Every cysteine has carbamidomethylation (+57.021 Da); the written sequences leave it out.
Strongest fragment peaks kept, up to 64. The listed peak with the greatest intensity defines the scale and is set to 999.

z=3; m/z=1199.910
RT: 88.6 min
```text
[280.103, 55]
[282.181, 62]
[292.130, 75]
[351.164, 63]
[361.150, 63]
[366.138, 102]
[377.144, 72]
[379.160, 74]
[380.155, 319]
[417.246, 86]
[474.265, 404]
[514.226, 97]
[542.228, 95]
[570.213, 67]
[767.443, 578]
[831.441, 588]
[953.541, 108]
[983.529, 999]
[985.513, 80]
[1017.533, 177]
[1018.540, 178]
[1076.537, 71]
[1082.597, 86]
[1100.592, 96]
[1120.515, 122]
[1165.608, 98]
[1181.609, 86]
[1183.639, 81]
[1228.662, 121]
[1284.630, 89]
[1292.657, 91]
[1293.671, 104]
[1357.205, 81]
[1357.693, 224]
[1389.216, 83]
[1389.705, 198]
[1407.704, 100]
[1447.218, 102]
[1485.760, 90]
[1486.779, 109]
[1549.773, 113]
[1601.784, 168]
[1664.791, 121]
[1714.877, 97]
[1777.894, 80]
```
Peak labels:
int. PIA	282.18
int. SGF	292.13
b4-18	377.14
int. SSGF	379.16
y3	417.25
a5	514.23
b5	542.23
y7-64	767.44
y7	831.44
y9-64	953.54
y9	1017.53
y9+i	1018.54
y11-64	1228.66
y23(2+)	1284.63
y11	1292.66
y11+i	1293.67
y25(2+)	1389.71
y26(2+)	1447.22
y14	1549.77
y15	1664.79
y16	1777.89
Assignment: YSSGFYDPIAVQ(deam)SEFKIDGEAQFSVPM(ox)AVIER (75%)
Observed mass: 3596.708 Da

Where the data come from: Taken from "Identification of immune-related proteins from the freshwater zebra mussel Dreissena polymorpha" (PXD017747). Sampled organism(s): Dreissena polymorpha. The proteins were cleaved with trypsin. The experiment used Q Exactive HF as its mass spectrometer.